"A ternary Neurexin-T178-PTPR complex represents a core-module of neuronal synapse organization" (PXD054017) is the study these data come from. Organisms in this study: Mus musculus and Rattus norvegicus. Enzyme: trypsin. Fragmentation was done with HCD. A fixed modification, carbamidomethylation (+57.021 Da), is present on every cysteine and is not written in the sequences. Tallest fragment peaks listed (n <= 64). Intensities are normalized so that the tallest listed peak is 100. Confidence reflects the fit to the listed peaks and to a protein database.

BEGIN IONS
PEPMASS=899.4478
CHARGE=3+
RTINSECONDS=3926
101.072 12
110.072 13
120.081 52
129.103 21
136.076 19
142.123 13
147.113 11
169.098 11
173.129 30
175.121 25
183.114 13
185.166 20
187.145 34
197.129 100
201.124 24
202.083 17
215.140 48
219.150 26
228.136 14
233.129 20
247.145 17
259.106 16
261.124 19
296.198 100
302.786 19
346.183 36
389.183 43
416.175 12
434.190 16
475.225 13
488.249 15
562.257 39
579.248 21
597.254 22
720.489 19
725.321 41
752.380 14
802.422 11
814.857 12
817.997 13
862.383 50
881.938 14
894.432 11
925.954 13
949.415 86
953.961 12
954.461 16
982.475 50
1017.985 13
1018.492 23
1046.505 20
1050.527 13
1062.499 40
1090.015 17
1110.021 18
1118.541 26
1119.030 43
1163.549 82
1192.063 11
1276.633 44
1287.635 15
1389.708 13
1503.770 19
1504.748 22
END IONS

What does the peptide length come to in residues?
26 amino acid residues.

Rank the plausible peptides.
ITVFGSGAGGSCVNLLTLSHYSEGNR [near certain, 99%]

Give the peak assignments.
110.07 immonium H, 120.08 immonium F, 136.08 immonium Y, 173.13 internal TV-CO, 175.12 y1, 183.11 internal TV-H2O, 187.15 a2, 197.13 b2-H2O, 201.12 internal TV, 202.08 internal GSG, 215.14 b2, 219.15 internal VF-CO, 228.14 internal NL, 247.15 internal VF, 296.20 b3-H2O, 346.18 y3, 475.23 y4, 562.26 y5, 725.32 y6, 752.38 y13++, 862.38 y7, 881.94 y15++, 949.42 y8, 953.96 y17++, 954.46 y17++ isotope, 982.48 y18++, 1017.99 y19++, 1018.49 y19++ isotope, 1046.51 y20++, 1062.50 y9, 1090.02 y21++, 1110.02 y22-NH3++, 1118.54 y22++, 1163.55 y10, 1192.06 y23++, 1276.63 y11, 1389.71 y12, 1503.77 y13

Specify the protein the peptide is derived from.
Neuroligin-1 (Nlgn1, Q99K10, Mus musculus), residues 275 to 300 (not unique: other genes encoding it, 1).

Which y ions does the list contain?
y1, y3, y4, y5, y6, y7, y8, y9, y10, y11, y12, y13, y15, y17, y18, y19, y20, y21, y22 and y23.

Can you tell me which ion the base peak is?
At m/z 296.198 the ion is b3-H2O, which denotes the first 3 residues (ITV), charge 1+ after loss of water.